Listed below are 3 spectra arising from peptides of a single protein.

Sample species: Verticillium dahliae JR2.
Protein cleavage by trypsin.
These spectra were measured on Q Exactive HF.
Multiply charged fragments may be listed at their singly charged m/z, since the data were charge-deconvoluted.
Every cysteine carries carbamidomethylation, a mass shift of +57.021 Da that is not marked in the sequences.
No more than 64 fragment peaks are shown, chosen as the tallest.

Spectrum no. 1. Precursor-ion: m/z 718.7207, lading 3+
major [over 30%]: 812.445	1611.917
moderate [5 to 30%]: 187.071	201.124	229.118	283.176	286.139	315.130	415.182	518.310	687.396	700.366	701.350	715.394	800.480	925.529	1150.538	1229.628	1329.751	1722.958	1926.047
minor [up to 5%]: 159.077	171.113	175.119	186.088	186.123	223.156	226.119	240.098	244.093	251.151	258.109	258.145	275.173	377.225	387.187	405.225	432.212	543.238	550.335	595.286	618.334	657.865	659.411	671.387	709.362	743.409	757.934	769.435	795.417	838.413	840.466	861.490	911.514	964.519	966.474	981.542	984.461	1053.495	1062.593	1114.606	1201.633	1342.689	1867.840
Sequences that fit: {"DLGEQPGKPGLHLPPCVLAR": "99%"}
Ion assignments: 159.077 int(GE-CO); 171.113 int(LG); 175.119 y1; 186.123 int(GK); 187.071 int(GE); 201.124 a2; 223.156 int(LH-CO); 226.119 int(QP); 229.118 b2; 240.098 int(EQ-H2O); 251.151 int(LH); 258.109 int(EQ); 258.145 a3; 283.176 int(PGK); 286.139 b3; 315.130 int(GEQ); 387.187 a4; 405.225 int(PGLH); 415.182 b4; 518.310 int(PGLHL); 543.238 b5; 550.335 int(PGKPGL); 618.334 y5; 715.394 y6; 757.934 y14²⁺; 795.417 y7-NH3; 812.445 y7; 925.529 y8; 1062.593 y9; 1201.633 a12; 1229.628 b12; 1329.751 y12; 1611.917 y15; 1722.958 y16-NH3; 1926.047 y18

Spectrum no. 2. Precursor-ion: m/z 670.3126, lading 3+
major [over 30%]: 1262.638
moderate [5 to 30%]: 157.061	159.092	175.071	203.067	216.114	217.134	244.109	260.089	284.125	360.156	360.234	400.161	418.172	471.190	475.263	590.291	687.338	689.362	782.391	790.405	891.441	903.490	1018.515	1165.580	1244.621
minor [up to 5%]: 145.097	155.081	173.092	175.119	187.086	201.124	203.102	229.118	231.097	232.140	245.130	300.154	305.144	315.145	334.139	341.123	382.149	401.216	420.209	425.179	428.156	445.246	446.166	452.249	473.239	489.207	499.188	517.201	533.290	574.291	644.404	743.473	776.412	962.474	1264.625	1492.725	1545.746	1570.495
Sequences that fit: {"SDGWATEPFDLTVDDKGR": "99%"}
Ion assignments: 145.097 int(AT-CO); 155.081 int(AT-H2O); 159.092 imm(W); 173.092 int(AT); 175.071 a2; 175.119 y1; 201.124 int(TV); 203.067 b2; 203.102 int(TE-CO); 216.114 int(GW-CO); 217.134 int(PF-CO); 229.118 int(DL); 231.097 int(TE); 232.140 y2; 244.109 int(GW); 245.130 int(PF); 260.089 b3; 315.145 int(GWA); 360.156 int(PFD); 360.234 y3; 418.172 a4; 428.156 b4-H2O; 446.166 b4; 452.249 y8²⁺; 473.239 int(PFDL); 475.263 y4; 489.207 a5; 499.188 b5-H2O; 517.201 b5; 574.291 y10-H2O²⁺; 590.291 y5; 687.338 y12-H2O²⁺; 689.362 y6; 782.391 y14²⁺; 790.405 y7; 903.490 y8; 1018.515 y9; 1165.580 y10; 1244.621 y11-H2O; 1262.638 y11; 1492.725 y13; 1545.746 y14-H2O

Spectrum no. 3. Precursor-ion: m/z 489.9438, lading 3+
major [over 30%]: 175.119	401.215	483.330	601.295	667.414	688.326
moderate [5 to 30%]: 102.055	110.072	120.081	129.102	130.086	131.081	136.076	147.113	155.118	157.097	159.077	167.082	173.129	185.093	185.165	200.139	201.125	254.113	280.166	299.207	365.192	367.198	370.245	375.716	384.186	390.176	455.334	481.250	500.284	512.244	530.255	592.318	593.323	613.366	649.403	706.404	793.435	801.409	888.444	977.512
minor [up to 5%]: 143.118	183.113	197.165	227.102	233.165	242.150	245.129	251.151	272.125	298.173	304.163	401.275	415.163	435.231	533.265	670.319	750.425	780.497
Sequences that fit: {"KAVAIPSISAEPER": "99%"}
Ion assignments: 102.055 imm(E); 131.081 int(SA-CO); 157.097 int(PS-CO); 159.077 int(SA); 167.082 int(PS-H2O); 173.129 int(SI-CO); 175.119 y1; 183.113 b2-NH3; 185.093 int(PS); 200.139 b2; 201.125 int(SI); 227.102 int(EP); 233.165 b5-H2O²⁺; 242.150 int(AVA); 299.207 b3; 304.163 y2; 370.245 b4; 384.186 y3-NH3; 401.215 y3; 455.334 a5; 483.330 b5; 512.244 y4-H2O; 530.255 y4; 601.295 y5; 649.403 b7-H2O; 667.414 b7; 670.319 y6-H2O; 688.326 y6; 780.497 b8; 801.409 y7; 888.444 y8

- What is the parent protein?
  Peptidase M20 dimerisation domain-containing protein (BJF96_g7025, A0A2J8DQE1).

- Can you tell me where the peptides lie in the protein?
  KAVAIPSISAEPER (25-38), DLGEQPGKPGLHLPPCVLAR (64-83), SDGWATEPFDLTVDDKGR (107-124).

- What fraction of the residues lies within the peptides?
  Of 476 residues, they cover 52 (11%).